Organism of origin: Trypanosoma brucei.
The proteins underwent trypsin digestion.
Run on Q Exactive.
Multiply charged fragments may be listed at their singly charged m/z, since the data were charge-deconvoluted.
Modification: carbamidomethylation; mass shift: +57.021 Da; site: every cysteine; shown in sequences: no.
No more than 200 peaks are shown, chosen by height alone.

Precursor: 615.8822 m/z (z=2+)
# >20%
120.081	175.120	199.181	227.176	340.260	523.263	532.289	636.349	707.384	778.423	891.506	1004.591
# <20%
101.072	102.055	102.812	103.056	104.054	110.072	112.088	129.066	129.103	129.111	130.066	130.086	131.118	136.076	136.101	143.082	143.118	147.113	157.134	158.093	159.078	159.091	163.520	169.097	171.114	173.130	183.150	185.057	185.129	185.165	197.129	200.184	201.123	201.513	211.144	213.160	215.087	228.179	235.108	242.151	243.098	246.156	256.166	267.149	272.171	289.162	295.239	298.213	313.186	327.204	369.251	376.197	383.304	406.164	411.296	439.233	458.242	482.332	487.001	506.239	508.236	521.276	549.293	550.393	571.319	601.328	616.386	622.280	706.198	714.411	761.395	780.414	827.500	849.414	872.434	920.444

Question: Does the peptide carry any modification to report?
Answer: Nope.

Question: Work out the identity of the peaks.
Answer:
Imm-R-NH3	112.088
Imm-F	120.081
int AA	143.082
int LA-CO	157.134
y(1)-NH3	158.093
y(1)	175.120
int LA	185.129
a(2)	199.181
a(2) isotope	200.184
b(2)	227.176
b(2) isotope	228.179
int FS	235.108
int LAA	256.166
y(2)	289.162
int LLA	298.213
b(3)	340.260
int LLAA	369.251
y(3)	376.197
int ILLA	411.296
y(4)-NH3	506.239
y(4)	523.263
y(5)	636.349
y(6)	707.384
y(7)-NH3	761.395
y(7)	778.423
y(8)	891.506
y(9)	1004.591

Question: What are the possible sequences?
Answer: LILLAALFSNR (prob. 99%)